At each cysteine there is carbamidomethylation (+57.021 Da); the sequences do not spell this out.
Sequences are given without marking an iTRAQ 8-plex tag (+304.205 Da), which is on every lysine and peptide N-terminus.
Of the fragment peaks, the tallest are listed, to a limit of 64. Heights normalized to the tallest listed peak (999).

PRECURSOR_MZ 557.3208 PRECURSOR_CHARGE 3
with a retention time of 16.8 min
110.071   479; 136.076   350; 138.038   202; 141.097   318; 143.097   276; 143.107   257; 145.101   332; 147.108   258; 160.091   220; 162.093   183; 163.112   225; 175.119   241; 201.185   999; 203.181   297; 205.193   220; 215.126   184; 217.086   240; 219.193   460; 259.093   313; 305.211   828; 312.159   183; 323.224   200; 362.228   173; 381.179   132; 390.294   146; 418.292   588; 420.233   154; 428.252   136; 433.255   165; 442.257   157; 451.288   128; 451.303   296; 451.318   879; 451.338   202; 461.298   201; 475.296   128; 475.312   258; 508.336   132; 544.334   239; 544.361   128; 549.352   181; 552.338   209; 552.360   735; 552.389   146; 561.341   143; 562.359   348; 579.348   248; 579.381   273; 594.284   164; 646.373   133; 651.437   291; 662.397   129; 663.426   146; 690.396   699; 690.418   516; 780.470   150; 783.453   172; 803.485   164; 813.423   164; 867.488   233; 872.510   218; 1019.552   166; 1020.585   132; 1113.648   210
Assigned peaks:
451.318  y1 +K
552.360  y2 +T
651.437  y3 +V
780.470  y4 +E
867.488  y5 +S
418.292  b1 +I
475.312  b2 +G
562.359  b3 +S
690.418  b4 +Q
803.485  b5 +I
1019.552  b7 +SE
544.334  b3-H2O
872.510  b6-H2O
390.294  a1
305.211  cleaved tag
Candidate sequences:
1. IGSQISEVTK (0.99)
Mods: only the fixed ones | Precursor mass error: -27.9 ppm | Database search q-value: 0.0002 | Protein match: Nucleolar protein 56 (Ahy_B01g054228, A0A445ATJ3) | Protein positions: 103-112 | Measured neutral mass: 1668.941 Da | Stretches of unproven order: none

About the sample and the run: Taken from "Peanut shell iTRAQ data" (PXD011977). The biological source of the sample is Arachis hypogaea. Sample conditions: run type: fraction series; material: shell; extract: high-pH reversed-phase peptide fraction; itraq channels: mixed treatment conditions. For digestion, trypsin was used. Instrument for these spectra: TripleTOF 5600.